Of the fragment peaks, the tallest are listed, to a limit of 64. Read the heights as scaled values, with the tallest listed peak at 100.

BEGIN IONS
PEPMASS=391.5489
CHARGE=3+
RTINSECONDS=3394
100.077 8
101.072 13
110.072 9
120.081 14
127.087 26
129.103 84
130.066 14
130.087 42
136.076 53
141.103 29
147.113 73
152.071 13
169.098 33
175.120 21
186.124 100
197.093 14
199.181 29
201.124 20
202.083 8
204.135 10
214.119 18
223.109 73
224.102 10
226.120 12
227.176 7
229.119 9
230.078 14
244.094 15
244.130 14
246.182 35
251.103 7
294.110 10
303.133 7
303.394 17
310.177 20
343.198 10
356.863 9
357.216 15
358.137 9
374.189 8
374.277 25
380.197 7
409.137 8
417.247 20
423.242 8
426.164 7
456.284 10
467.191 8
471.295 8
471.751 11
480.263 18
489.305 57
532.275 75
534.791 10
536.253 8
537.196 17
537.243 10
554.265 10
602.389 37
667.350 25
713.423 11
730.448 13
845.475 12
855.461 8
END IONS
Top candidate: NVNDQIDKVK
Match confidence: high
Also possible: -
Theoretical neutral mass: 1171.6197 Da | Error: +4.4 ppm | Share of listed intensity explained: 47% | Bond coverage: 8 of 9 | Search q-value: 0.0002 | Protein: MICOS complex subunit Mic60 (Mitofilin, P91928) | Residues: 128-137 | Species: Drosophila melanogaster | Observed mass: 1171.625 Da | Residues whose order the peaks leave open: N1-V2
Assigned peaks: 147.113 y1, 246.182 y2, 374.277 y3, 489.305 y4, 602.389 y5, 730.448 y6, 845.475 y7, 423.242 y7²⁺, 480.263 y8²⁺, 214.119 b2, 129.103 y1-H2O, 130.087 y1-NH3, 471.295 y4-H2O, 713.423 y6-NH3, 357.216 y6-NH3²⁺, 471.751 y8-NH3²⁺, 197.093 b2-NH3, 426.164 b4-NH3, 186.124 a2, 343.198 internal DKV, 358.137 internal NDQ, 456.284 internal IDKV, 101.072 Imm-Q

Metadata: Sample organism: Drosophila melanogaster. Enzyme used for proteolysis: trypsin. MS2 fragmentation method: HCD.